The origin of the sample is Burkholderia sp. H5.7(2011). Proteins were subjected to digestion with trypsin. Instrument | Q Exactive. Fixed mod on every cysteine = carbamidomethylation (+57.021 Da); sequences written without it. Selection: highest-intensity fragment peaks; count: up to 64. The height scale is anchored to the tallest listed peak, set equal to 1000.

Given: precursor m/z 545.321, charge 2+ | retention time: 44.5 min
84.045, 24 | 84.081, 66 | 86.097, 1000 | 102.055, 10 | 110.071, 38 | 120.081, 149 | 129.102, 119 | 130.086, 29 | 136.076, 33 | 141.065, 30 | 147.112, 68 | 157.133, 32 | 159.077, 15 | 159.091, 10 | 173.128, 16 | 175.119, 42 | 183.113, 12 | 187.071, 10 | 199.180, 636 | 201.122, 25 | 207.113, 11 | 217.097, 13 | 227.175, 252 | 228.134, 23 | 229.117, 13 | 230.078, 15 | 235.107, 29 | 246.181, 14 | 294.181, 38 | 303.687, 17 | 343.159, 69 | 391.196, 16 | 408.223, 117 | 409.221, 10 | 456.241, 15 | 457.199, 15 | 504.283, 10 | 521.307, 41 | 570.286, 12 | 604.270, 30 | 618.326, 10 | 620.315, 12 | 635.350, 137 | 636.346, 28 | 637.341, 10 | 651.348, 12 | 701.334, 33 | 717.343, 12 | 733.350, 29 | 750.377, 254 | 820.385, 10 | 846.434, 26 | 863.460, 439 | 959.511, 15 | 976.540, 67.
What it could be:
* LLIDNLNFK (prob. 99%)
Formula: C51H84N12O14 | Backbone bonds with an ion: 8 of 8 | Precursor neutral mass: 1088.627 Da | Order not shown by the fragments: none
Labelled peaks: 86.097 imm. L/I; 199.180 a2; 863.460 y7; 750.377 y6; 227.175 b2; 120.081 imm. F; 635.350 y5; 129.102 y1-H2O; 408.223 y3; 343.159 int IDN; 147.112 y1; 976.540 y8; 84.081 imm. K-NH3; 521.307 y4; 294.181 y2; 733.350 y6-NH3; 130.086 y1-NH3; 846.434 y7-NH3; 201.122 int ID-CO; 228.134 int NL; 391.196 y3-NH3; 959.511 y8-NH3; 456.241 int LIDN; 230.078 int DN; 229.117 int ID; 618.326 y5-NH3; 504.283 y4-NH3